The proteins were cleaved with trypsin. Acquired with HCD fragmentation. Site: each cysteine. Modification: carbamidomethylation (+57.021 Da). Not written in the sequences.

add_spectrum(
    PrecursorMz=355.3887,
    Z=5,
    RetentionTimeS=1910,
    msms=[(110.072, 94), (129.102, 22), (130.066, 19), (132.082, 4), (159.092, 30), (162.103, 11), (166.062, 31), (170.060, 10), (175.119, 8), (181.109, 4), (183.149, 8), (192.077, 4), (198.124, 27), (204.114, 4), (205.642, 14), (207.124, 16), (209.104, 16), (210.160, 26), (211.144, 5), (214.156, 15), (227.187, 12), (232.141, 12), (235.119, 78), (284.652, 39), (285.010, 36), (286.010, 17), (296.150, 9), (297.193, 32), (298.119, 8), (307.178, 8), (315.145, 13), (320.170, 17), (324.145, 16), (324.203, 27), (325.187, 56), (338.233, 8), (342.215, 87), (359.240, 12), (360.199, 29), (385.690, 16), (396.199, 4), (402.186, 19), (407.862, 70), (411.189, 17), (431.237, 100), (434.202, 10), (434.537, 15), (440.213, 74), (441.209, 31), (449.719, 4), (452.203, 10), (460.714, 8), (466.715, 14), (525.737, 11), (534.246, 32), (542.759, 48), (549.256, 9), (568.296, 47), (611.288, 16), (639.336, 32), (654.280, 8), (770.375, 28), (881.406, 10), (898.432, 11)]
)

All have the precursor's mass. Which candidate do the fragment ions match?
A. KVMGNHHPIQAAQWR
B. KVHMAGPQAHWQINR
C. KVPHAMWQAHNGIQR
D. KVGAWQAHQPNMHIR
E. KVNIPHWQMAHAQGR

KVNIPHWQMAHAQGR (E). Matched b and y ions by option: 1 for A, 2 for B, 2 for C, 1 for D and 17 for E.

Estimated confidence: almost certain, 99%
Fragment annotation: 175.119 y1, 232.141 y2, 360.199 y3, 431.237 y4, 568.296 y5, 284.652 y5^2, 639.336 y6, 320.170 y6^2, 770.375 y7, 385.690 y7^2, 898.432 y8, 449.719 y8^2, 542.759 y9^2, 611.288 y10^2, 407.862 y10^3, 440.213 y11^3, 342.215 b3, 881.406 y8-17, 441.209 y8-17^2, 534.246 y9-17^2, 210.160 b2-18, 211.144 b2-17, 324.203 b3-18, 325.187 b3-17, 181.109 internal AH-28, 207.124 internal PH-28, 209.104 internal AH, 235.119 internal PH, 296.150 internal HW-28, 315.145 internal WQ, 324.145 internal HW, 452.203 internal HWQ, 549.256 internal PHWQ, 110.072 immonium H, 159.092 immonium W